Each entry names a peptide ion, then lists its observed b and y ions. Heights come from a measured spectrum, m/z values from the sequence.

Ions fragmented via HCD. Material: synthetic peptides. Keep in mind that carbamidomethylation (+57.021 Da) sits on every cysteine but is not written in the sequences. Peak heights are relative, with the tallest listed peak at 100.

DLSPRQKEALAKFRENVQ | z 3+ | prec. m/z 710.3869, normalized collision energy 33
147.076 100 y1
229.118 37 b2
246.145 8 y2
285.156 1 b5(2+)
316.150 7 b3
460.751 8 y7(2+)
477.754 12 b8(2+)
496.270 10 y8(2+)
513.272 14 b9(2+)
552.812 5 y9(2+)
569.304 4 b5
569.814 4 b10(2+)
588.330 11 y10(2+)
605.333 7 b11(2+)
669.380 9 b12(2+)
697.363 4 b6
792.400 36 y6
820.965 3 b14(2+)
825.458 8 b7
885.487 8 b15(2+)
907.505 8 y15(2+)
920.495 29 y7
942.508 22 b16(2+)
951.021 10 y16(2+)
954.500 8 b8
991.532 30 y8
992.042 9 b17(2+)
1025.537 5 b9
1104.616 7 y9
1138.621 3 b10
1175.653 3 y10
1209.659 2 b11

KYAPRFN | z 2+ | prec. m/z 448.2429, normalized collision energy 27
133.061 2 y1
292.166 7 b2
363.203 5 b3
533.283 34 y4
604.320 77 y5
767.383 100 y6

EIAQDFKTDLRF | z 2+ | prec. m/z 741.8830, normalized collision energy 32
166.086 6 y1
243.134 25 b2
314.171 5 b3
322.187 5 y2
390.224 3 y6(2+)
435.271 100 y3
442.230 2 b4
463.758 4 y7(2+)
521.272 6 y8(2+)
550.298 9 y4
557.257 4 b5
585.301 10 y9(2+)
620.820 39 y10(2+)
651.346 34 y5
659.344 8 b11(2+)
677.362 9 y11(2+)
779.441 32 y6
926.509 45 y7
1041.536 58 y8
1048.495 14 b9
1169.595 21 y9
1240.632 36 y10

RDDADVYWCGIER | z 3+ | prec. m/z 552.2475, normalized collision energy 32
175.119 16 y1
304.162 7 y2
317.652 6 y5(2+)
387.162 6 b3
410.692 5 y6(2+)
417.246 6 y3
458.199 5 b4
474.267 62 y4
511.222 4 b8(2+)
573.226 100 b5
634.298 94 y5
672.295 87 b6
820.377 69 y6
835.358 73 b7
983.440 14 y7
1021.437 8 b8
1238.490 2 b10

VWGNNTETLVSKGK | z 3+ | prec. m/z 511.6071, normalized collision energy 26
204.134 4 y2
259.668 1 y5(2+)
286.155 16 b2
316.211 1 y6(2+)
332.229 2 y3
366.734 3 y7(2+)
419.261 11 y4
481.779 1 y9(2+)
518.330 16 y5
538.801 3 y10(2+)
571.262 2 b5
595.822 4 y11(2+)
624.333 100 y12(2+)
631.414 7 y6
672.310 1 b6
717.373 53 y13(2+)
732.461 15 y7
801.353 1 b7
861.504 6 y8
962.552 2 y9
1076.595 1 y10

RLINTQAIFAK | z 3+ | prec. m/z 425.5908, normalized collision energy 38
147.113 100 y1
183.113 14 y3(2+)
218.150 58 y2
249.163 6 b4(2+)
270.192 91 b2
299.687 11 b5(2+)
365.218 64 y3
383.277 72 b3
478.302 27 y4
497.319 83 b4
549.340 25 y5
598.367 20 b5

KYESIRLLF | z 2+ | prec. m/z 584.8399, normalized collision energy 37
166.086 6 y1
279.170 2 y2
292.166 6 b2
389.216 7 b6(2+)
421.208 3 b3
445.758 2 b7(2+)
502.300 2 b8(2+)
548.355 7 y4
621.324 2 b5
661.440 7 y5
748.472 43 y6
777.425 2 b6
877.514 86 y7
890.509 2 b7
1003.594 1 b8
1040.578 100 y8

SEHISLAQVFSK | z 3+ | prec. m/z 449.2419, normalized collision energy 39
147.113 40 y1
217.082 1 b2
234.145 96 y2
277.632 2 b5(2+)
334.174 4 b6(2+)
354.141 100 b3
381.213 69 y3
467.225 32 b4
480.282 27 y4
554.257 37 b5
608.340 7 y5
667.341 10 b6
679.377 6 y6
738.378 6 b7

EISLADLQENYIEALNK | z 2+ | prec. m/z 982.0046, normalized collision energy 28
147.113 11 y1
243.134 36 b2
261.156 67 y2
330.166 48 b3
374.240 41 y3
443.250 14 b4
445.277 67 y4
514.287 15 b5
574.320 73 y5
611.309 44 y10(2+)
629.314 36 b6
687.404 43 y6
742.398 14 b7
817.425 6 y14(2+)
850.467 24 y7
870.457 4 b8
964.510 60 y8
999.499 6 b9
1093.552 91 y9
1221.611 93 y10
1276.606 9 b11
1334.695 60 y11
1449.722 100 y12
1520.759 85 y13
1633.843 13 y14
1720.875 20 y15

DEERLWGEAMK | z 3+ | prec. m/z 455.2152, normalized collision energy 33
147.113 75 y1
245.077 23 b2
265.614 7 b4(2+)
268.131 2 y5(2+)
278.153 41 y2
349.190 40 y3
374.119 2 b3
415.196 8 b6(2+)
443.706 1 b7(2+)
478.233 12 y4
495.763 24 y8(2+)
530.221 46 b4
535.254 100 y5
560.284 89 y9(2+)
624.806 14 y10(2+)
643.305 27 b5
721.334 18 y6
829.384 3 b6
834.418 5 y7
886.405 3 b7
990.519 2 y8
1015.448 3 b8
1086.485 2 b9